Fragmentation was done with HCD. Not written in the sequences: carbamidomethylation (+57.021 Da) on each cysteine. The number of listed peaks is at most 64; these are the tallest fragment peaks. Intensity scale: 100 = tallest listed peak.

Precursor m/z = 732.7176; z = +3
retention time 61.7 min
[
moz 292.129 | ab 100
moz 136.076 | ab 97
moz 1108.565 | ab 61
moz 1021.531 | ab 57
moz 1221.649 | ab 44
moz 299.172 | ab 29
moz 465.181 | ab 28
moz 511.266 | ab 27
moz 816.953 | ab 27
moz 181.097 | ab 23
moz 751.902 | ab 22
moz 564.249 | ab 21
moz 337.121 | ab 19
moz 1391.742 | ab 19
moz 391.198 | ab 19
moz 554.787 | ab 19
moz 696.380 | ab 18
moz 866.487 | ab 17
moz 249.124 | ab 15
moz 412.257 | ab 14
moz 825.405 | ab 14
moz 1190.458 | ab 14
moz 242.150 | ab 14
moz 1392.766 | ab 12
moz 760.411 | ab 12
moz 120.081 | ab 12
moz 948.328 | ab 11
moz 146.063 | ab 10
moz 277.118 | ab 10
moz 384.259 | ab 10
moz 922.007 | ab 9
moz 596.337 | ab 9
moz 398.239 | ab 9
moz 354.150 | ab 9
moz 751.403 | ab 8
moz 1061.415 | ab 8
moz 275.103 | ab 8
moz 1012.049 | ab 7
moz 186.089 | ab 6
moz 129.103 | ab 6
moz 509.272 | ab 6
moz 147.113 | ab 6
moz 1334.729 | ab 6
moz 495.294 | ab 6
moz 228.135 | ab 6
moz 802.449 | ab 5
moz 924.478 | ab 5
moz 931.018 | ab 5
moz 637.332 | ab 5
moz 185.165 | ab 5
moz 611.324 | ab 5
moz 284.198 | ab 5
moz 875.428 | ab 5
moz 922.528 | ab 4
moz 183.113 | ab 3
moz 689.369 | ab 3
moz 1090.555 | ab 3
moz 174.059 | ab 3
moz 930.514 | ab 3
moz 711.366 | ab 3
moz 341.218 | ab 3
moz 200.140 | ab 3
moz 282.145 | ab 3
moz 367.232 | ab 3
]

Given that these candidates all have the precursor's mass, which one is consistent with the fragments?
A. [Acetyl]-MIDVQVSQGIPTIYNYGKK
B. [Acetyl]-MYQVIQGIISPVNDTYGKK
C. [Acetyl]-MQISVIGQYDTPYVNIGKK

B, that is, [Acetyl]-MYQVIQGIISPVNDTYGKK. Ion matches (b and y): 4 for A, 24 for B and 3 for C.

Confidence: almost certain
Identified fragments:
y1-H2O: 129.103
Y immonium: 136.076
a1: 146.063
y1: 147.113
b1: 174.059
int QG: 186.089
int QV-CO: 200.140
int QV: 228.135
int IQ: 242.150
int GII: 284.198
int YQ: 292.129
int IQG: 299.172
b2: 337.121
int QVI: 341.218
int YQV: 391.198
int VIQG: 398.239
int IQGI: 412.257
b3: 465.181
y4: 495.294
y9++: 511.266
y10++: 554.787
b4: 564.249
y5: 596.337
y11++: 611.324
y13++: 696.380
y6: 711.366
y14-H2O++: 751.403
y14-NH3++: 751.902
y14++: 760.411
y15++: 816.953
y7: 825.405
y16++: 866.487
y17-NH3++: 922.007
y8: 924.478
y17++: 930.514
y17++ iso1: 931.018
y18++: 1012.049
y9: 1021.531
y10-H2O: 1090.555
y10: 1108.565
y11: 1221.649
y12: 1334.729
y13: 1391.742